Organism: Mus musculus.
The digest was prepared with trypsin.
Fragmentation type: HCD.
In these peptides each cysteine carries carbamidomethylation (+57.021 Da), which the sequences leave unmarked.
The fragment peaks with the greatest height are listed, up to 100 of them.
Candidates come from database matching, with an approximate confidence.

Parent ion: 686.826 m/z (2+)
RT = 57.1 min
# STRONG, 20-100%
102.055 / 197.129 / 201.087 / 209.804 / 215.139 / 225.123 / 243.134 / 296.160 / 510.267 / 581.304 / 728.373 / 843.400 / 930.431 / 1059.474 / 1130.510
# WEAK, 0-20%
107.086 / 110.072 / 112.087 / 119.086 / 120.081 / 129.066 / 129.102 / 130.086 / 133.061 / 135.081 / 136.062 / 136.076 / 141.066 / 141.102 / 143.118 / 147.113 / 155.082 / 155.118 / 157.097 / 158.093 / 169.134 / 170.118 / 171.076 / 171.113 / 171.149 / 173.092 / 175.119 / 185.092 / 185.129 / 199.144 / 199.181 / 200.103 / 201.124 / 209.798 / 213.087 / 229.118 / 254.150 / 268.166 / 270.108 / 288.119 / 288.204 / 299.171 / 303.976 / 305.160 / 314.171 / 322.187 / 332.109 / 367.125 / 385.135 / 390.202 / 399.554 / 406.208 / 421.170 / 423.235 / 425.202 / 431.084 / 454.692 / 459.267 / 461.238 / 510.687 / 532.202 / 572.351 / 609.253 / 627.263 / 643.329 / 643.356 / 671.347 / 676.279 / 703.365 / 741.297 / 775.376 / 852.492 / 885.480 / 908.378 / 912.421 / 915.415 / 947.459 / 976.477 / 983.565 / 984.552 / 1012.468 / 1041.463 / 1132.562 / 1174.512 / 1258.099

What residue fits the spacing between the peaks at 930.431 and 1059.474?
A gap of 129.043 fits glutamate (E), residue mass 129.043.

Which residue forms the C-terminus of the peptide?
It is arginine (R).

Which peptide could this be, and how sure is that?
ELAESDFASTFR
Estimated confidence: 0.99

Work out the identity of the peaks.
a_1+ (102.055), imm. R-NH3 (112.087), imm. F (120.081), y_1-NH3+ (158.093), internal AE-CO (173.092), y_1+ (175.119), internal LA (185.129), internal AE (201.087), a_2+ (215.139), b_2-H2O+ (225.123), b_2+ (243.134), internal AES-H2O (270.108), internal AES (288.119), b_3-H2O+ (296.160), y_2-NH3+ (305.160), b_3+ (314.171), y_2+ (322.187), internal ESD (332.109), y_3-NH3+ (406.208), internal SDFA (421.170), y_3+ (423.235), b_4-H2O+ (425.202), y_4+ (510.267), y_5+ (581.304), b_6-H2O+ (627.263), y_6+ (728.373), y_7+ (843.400), y_8-H2O+ (912.421), y_8+ (930.431), y_9-H2O+ (1041.463), y_9+ (1059.474), y_10+ (1130.510)

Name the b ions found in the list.
b2 and b3.